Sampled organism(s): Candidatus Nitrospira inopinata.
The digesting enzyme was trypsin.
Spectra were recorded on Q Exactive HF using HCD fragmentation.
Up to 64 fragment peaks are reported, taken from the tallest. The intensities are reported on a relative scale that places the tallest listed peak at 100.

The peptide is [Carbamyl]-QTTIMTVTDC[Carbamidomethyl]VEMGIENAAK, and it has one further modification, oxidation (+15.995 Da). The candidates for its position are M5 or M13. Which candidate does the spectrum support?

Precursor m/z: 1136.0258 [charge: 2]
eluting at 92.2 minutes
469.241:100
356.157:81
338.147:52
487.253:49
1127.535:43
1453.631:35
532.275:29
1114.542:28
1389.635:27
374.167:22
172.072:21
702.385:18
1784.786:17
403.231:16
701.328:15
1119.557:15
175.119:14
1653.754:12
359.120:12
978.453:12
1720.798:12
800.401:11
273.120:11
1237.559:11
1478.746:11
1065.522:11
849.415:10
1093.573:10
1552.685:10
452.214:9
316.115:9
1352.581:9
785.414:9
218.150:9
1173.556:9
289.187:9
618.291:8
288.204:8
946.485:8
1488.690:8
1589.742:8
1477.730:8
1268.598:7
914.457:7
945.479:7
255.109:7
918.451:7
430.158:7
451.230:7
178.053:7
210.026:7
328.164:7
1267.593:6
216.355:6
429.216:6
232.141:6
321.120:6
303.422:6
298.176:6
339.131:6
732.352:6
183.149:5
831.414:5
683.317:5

The peptide is [Carbamyl]-QTTIMTVTDC[Carbamidomethyl]VEM[Oxidation]GIENAAK, with the modification on M13. y9+ at 978.453, y13+ at 1453.631 and y15+ at 1653.754 can be explained by M13 but not by M5.

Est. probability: 90%
Ions assigned:
- b4-H2O+, 469.241
- b3-H2O+, 356.157
- b4+, 487.253
- y13+, 1453.631
- y5+, 532.275
- y13-CH4SO+, 1389.635
- b3+, 374.167
- b1+, 172.072
- y7+, 702.385
- y16+, 1784.786
- y4+, 403.231
- b6-H2O+, 701.328
- y15+, 1653.754
- y9+, 978.453
- y16-CH4SO+, 1720.798
- b7-H2O+, 800.401
- b2+, 273.120
- y11+, 1237.559
- y8+, 849.415
- y14+, 1552.685
- y12+, 1352.581
- y8-CH4SO+, 785.414
- y2+, 218.150
- y11-CH4SO+, 1173.556
- y3+, 289.187
- b5+, 618.291
- y15-CH4SO+, 1589.742
- y9-CH4SO+, 914.457
- b2-H2O+, 255.109